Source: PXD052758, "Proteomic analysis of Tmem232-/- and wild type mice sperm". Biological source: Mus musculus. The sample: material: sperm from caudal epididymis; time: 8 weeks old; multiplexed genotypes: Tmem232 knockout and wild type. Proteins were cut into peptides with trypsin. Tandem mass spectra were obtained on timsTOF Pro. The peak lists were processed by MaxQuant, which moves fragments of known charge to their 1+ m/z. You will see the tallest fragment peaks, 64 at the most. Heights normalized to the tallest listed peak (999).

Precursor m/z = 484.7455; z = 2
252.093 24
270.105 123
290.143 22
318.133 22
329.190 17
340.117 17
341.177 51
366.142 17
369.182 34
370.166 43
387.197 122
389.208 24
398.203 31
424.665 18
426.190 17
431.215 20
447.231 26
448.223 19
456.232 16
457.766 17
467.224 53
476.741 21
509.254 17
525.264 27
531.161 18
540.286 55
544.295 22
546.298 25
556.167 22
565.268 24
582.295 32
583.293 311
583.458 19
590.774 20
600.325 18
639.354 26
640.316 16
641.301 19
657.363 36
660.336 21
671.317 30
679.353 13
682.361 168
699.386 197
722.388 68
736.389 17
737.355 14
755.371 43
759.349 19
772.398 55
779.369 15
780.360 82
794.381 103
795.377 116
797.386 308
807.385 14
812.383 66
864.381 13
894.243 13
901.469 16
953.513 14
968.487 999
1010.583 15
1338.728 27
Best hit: GPDVGRPDR (99%)
Mods: none | Chemical formula: C39H65N15O14 | Share of listed intensity explained: 69% | Bonds covered: 7 of 8 | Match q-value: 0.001 | Protein: Transgelin (Tagln, P37804) | Residues: 39-47 | Neutral mass: 967.476 Da | Peptide ends: one end was not made by the enzyme | Residues whose order the peaks leave open: P2-D3
Peak assignments:
252.093	b3-H2O
270.105	b3
290.143	y2
341.177	a4
369.182	b4
370.166	y3-NH3
387.197	y3
398.203	a5
426.190	b5
447.231	y8-H2O 2+
456.232	y8 2+
565.268	b6-NH3
582.295	b6
583.293	y5-NH3
600.325	y5
679.353	b7
682.361	y6-NH3
699.386	y6
794.381	b8
797.386	y7-NH3
968.487	p